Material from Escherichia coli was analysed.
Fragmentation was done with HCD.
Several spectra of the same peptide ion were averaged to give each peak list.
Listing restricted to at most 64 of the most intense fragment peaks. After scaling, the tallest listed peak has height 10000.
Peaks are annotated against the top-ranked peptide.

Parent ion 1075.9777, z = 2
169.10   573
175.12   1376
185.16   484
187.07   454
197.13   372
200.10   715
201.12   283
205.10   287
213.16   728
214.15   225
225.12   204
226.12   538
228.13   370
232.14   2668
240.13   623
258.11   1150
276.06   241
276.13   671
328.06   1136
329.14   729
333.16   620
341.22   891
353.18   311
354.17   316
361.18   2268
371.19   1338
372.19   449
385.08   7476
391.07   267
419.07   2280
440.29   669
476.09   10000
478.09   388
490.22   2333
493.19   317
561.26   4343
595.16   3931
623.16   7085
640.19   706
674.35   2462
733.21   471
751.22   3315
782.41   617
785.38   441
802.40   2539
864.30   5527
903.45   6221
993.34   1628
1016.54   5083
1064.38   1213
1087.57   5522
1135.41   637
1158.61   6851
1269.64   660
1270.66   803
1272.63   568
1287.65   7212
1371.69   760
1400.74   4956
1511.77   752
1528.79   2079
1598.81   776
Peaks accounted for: 476.09 is b4; 1287.65 is y12; 623.16 is b5; 1158.61 is y11; 903.45 is y8; 864.30 is b7; 1087.57 is y10; 1016.54 is y9; 1400.74 is y13; 561.26 is y5; 595.16 is a5; 751.22 is b6; 232.14 is y2; 802.40 is y7; 674.35 is y6; 490.22 is y4; 419.07 is b3; 361.18 is y3; 1528.79 is y14; 993.34 is b8; 175.12 is y1; 371.19 is internal QLE; 1064.38 is b9; 1270.66 is y12-H2O M+1; 1511.77 is y14-NH3; 276.13 is internal FQ; 1269.64 is y12-H2O; 1135.41 is b10; 333.16 is internal GFQ; 733.21 is b6-H2O; 187.07 is internal EG; 372.19 is internal QLE M+1; 785.38 is y7-NH3; 493.19 is internal C[Carbamidomethyl]GFQ; 353.18 is internal QLE-H2O; 205.10 is internal GF; 391.07 is a3; 276.06 is internal DC[Carbamidomethyl]
Top hit: C[Pyro-carbamidomethyl]DC[Carbamidomethyl]GFQLEAALTQIAEEGR [near certain, 99%]
Monoisotopic mass: 2149.9409 Da
Share of listed intensity explained: 82%
Cleavages seen: 16 of 18
Protein's organism: Escherichia coli
Residues the ladder does not order: C1-C3